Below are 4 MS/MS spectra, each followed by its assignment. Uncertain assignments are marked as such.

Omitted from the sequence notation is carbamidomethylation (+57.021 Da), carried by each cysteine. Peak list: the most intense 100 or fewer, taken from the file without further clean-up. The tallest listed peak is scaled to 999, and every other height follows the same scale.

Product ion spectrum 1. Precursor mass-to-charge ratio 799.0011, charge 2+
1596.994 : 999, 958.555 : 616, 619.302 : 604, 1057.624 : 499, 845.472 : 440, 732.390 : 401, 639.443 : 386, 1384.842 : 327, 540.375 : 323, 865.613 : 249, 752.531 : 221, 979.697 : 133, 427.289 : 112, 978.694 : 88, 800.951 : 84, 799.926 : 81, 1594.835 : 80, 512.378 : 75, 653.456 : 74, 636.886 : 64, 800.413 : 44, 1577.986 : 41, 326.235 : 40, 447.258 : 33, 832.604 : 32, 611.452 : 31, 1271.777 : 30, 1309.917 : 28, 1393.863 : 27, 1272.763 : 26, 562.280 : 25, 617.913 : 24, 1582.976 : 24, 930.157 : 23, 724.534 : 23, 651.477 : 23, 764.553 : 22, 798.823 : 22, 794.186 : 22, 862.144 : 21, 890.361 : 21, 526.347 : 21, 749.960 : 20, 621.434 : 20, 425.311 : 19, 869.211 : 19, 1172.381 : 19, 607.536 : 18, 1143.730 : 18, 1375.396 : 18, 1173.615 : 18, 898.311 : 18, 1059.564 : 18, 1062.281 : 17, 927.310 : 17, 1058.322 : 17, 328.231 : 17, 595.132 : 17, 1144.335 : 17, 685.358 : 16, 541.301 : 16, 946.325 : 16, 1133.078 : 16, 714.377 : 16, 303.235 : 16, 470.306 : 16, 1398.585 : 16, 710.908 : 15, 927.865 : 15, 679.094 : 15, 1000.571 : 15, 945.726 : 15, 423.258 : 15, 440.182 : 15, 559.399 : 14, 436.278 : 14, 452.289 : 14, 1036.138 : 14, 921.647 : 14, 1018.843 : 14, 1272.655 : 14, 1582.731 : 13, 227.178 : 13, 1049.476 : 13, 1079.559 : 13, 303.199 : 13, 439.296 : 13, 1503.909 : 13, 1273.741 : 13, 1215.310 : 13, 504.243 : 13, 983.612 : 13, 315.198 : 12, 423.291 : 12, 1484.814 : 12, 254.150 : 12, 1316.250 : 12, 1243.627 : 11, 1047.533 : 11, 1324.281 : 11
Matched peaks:
m/z 303.199: y3 +VGK
m/z 447.258: y5 +SG
m/z 562.280: y6 +D
m/z 619.302: y7 +G
m/z 732.390: y8 +L
m/z 845.472: y9 +I
m/z 958.555: y10 +I
m/z 1057.624: y11 +V
m/z 1384.842: y13 +LK(+86.04)
m/z 540.375: b4
m/z 639.443: b5 +V
m/z 752.531: b6 +I
m/z 865.613: b7 +I
m/z 978.694: b8 +L
m/z 1393.863: b13
m/z 714.377: y8-H2O
m/z 621.434: b5-H2O
m/z 512.378: a4
m/z 611.452: a5
m/z 724.534: a6
m/z 1596.994: parent
m/z 427.289: int(LK(+86.04)V)
Ranking:
* VLLK(+86.04)VIILGDSGVGK 0.90
Precursor mass error: +0.9 ppm
Protein's organism: Mus musculus

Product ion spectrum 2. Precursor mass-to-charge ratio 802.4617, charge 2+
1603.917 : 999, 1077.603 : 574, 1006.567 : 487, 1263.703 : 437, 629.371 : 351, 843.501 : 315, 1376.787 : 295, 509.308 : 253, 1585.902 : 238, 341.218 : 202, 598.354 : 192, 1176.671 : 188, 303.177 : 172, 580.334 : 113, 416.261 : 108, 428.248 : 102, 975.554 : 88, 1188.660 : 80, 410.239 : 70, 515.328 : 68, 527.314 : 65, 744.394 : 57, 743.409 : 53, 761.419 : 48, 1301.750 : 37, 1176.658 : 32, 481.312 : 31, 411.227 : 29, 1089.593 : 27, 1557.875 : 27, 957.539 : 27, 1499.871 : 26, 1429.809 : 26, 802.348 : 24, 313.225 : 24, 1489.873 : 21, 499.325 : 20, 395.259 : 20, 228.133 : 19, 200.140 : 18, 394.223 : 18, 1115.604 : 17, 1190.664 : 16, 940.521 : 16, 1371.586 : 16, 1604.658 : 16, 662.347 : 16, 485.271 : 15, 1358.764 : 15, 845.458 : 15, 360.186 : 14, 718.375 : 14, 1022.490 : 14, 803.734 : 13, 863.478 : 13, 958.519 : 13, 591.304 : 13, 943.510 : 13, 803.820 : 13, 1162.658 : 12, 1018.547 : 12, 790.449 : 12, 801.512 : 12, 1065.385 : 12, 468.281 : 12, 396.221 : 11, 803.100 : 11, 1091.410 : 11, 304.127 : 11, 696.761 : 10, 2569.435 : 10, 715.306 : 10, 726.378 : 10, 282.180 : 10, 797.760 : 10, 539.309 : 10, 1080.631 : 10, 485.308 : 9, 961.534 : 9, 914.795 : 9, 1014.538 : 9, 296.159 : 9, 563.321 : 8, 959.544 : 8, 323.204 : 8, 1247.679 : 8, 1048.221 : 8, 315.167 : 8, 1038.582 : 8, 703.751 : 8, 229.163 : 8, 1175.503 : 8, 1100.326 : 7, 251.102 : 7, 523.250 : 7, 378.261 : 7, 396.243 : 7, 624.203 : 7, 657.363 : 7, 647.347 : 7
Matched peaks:
m/z 303.177: y3 +GAR
m/z 416.261: y4 +I
m/z 515.328: y5 +V
m/z 629.371: y6 +N
m/z 843.501: y7 +K(+86.04)
m/z 1006.567: y8 +Y
m/z 1077.603: y9 +A
m/z 539.309: y9++
m/z 1176.671: y10 +V
m/z 1263.703: y11 +S
m/z 1376.787: y12 +L
m/z 1489.873: y13 +L
m/z 228.133: b2 +NL
m/z 341.218: b3 +L
m/z 428.248: b4 +S
m/z 527.314: b5 +V
m/z 598.354: b6 +A
m/z 761.419: b7 +Y
m/z 975.554: b8 +K(+86.04)
m/z 1089.593: b9 +N
m/z 1188.660: b10 +V
m/z 1301.750: b11 +I
m/z 1358.764: b12 +G
m/z 1429.809: b13 +A
m/z 323.204: b3-H2O
m/z 410.239: b4-H2O
m/z 411.227: b4-NH3
m/z 509.308: b5-H2O
m/z 743.409: b7-H2O
m/z 744.394: b7-NH3
m/z 957.539: b8-H2O
m/z 958.519: b8-NH3
m/z 200.140: a2
m/z 313.225: a3
m/z 499.325: a5
m/z 1603.917: parent
Ranking:
* NLLSVAYK(+86.04)NVIGAR 0.90
Precursor mass error: -0.3 ppm
Protein's organism: Mus musculus

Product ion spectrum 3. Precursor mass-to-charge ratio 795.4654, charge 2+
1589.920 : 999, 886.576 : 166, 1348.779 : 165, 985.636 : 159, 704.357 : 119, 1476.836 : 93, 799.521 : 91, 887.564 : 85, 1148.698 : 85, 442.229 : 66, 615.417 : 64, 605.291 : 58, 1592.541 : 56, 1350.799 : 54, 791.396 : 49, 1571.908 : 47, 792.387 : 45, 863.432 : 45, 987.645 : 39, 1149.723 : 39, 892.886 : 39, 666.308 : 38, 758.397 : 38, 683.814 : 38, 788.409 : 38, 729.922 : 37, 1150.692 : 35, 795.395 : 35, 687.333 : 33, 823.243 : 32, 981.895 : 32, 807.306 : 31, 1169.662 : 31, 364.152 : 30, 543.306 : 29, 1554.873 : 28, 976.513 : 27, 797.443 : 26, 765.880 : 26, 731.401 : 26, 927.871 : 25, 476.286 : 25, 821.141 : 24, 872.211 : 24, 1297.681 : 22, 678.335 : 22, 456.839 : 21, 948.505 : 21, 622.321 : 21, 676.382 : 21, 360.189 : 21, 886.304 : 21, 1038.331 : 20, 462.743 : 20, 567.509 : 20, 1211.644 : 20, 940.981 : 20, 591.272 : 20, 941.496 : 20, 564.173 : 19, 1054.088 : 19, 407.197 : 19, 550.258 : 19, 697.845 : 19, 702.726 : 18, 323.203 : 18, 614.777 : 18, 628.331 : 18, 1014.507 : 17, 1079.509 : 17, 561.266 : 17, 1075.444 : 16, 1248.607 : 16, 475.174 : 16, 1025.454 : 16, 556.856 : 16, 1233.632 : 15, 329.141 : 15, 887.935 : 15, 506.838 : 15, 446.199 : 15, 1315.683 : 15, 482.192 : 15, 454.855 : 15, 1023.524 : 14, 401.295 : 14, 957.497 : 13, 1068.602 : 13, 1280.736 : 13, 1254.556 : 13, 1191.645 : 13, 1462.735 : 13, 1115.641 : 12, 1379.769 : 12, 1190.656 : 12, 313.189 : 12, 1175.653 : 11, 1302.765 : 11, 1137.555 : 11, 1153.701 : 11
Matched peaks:
m/z 615.417: y4
m/z 886.576: y7 +SAL
m/z 985.636: y8 +V
m/z 1148.698: y9 +Y
m/z 1348.779: y11 +AE
m/z 1476.836: y12 +Q
m/z 313.189: b3 +IQA
m/z 442.229: b4 +E
m/z 605.291: b5 +Y
m/z 704.357: b6 +V
m/z 791.396: b7 +S
m/z 729.922: y12-H2O++
m/z 687.333: b6-NH3
m/z 957.497: b9-H2O
m/z 1589.920: parent
m/z 364.152: int(AEY)
Ranking:
* IQAEYVSALK(+86.04)LLR 0.90
Precursor mass error: -1.6 ppm
Protein's organism: Mus musculus

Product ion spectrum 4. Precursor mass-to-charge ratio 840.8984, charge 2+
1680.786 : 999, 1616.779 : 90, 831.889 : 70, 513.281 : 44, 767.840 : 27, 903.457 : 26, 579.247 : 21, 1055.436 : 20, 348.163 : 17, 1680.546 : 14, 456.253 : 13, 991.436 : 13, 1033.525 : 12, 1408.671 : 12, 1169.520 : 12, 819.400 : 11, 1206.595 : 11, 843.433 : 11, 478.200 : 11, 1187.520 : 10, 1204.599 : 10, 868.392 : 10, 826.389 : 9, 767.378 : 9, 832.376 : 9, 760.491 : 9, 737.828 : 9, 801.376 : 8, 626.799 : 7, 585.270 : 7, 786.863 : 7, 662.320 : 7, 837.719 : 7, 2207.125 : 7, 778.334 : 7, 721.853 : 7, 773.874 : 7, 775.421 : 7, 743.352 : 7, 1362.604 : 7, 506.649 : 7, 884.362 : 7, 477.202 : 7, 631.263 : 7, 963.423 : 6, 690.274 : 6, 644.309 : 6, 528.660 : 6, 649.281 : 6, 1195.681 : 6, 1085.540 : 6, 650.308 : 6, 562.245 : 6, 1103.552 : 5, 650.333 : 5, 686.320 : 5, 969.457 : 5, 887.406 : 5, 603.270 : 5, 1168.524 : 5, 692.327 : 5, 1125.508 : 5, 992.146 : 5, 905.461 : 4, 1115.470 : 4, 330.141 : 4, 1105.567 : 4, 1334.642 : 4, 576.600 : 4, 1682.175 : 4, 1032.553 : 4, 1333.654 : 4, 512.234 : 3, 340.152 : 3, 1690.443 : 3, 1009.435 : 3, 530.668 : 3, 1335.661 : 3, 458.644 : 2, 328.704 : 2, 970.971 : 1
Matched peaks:
m/z 456.253: y4
m/z 513.281: y5 +G
m/z 903.457: y8 +NYL
m/z 1103.552: y10 +AE
m/z 1204.599: y11 +T
m/z 1333.654: y12 +E
m/z 767.378: y13++ +K(+72.02)
m/z 348.163: b2 +M(+15.99)K(+72.02)
m/z 477.202: b3 +E
m/z 649.281: b5 +TA
m/z 778.334: b6 +E
m/z 1055.436: b8 +NY
m/z 1168.524: b9 +L
m/z 1362.604: b11 +GH
m/z 767.840: b13++ +TA
m/z 1085.540: y10-H2O
m/z 991.436: b8-CH4SO
m/z 831.889: parent-H2O++
m/z 832.376: parent-NH3++
m/z 1680.786: parent
Ranking:
* M(+15.99)K(+72.02)ETAENYLGHTAK 0.75
* other 0.25

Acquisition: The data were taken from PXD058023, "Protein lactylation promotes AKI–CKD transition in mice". The biological source of the sample is Mus musculus. Protein cleavage by trypsin. Tandem mass spectra were obtained on timsTOF Pro. Multiply charged fragments may be listed at their singly charged m/z, since the data were charge-deconvoluted.